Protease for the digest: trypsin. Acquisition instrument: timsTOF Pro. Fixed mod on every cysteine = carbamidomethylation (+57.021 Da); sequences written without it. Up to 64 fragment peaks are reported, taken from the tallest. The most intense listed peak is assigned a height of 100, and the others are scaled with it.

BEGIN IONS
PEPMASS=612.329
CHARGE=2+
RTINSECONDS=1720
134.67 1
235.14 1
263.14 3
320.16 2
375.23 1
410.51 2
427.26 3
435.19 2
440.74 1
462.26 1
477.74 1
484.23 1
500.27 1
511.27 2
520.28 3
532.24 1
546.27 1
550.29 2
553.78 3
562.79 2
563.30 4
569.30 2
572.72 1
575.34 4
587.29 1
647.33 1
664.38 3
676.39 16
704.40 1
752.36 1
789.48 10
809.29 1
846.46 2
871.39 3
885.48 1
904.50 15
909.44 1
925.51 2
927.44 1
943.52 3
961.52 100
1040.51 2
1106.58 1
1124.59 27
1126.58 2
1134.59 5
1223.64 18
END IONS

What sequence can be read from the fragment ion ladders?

Charge 2+ and m/z 612.329 put the neutral mass of the precursor at 1222.643 Da.

Beginning at water plus a proton (19.018), read the y ions from the C-terminus:
y(n) 375.23: +356.21 = residues not identified by this step
y(n) 462.26: +87.03 = S
y(n) 575.34: +113.08 = L/I
y(n) 676.39: +101.05 = T
y(n) 789.48: +113.09 = L/I
y(n) 904.50: +115.02 = D
y(n) 961.52: +57.02 = G
y(n) 1124.59: +163.07 = Y
MH+ exceeds the last y ion by 99.06, corresponding to V

Starting from a proton (1.007), the b series reads from the N-terminus:
b2 263.14: +262.13 = possibly V + Y
b3 320.16: +57.02 = G
b4 435.19: +115.03 = D

The steps fix VYGDLTLS[356.21], where a mass stands for residues that they leave open. L is written for L/I.

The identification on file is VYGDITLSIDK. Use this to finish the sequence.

IDK accounts for the 356.21 gap (calc. 356.206).
Whole peptide: calculated 1222.645 Da, measured 1222.643.

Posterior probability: 0.99
Assignments: a2 at 235.14, b2 at 263.14, b3 at 320.16, y3 at 375.23, b4 at 435.19, y4 at 462.26, y10-H2O 2+ at 553.78, y10 2+ at 562.79, y5 at 575.34, y6 at 676.39, y7 at 789.48, y8 at 904.50, y9-H2O at 943.52, y9 at 961.52, y10-H2O at 1106.58, y10 at 1124.59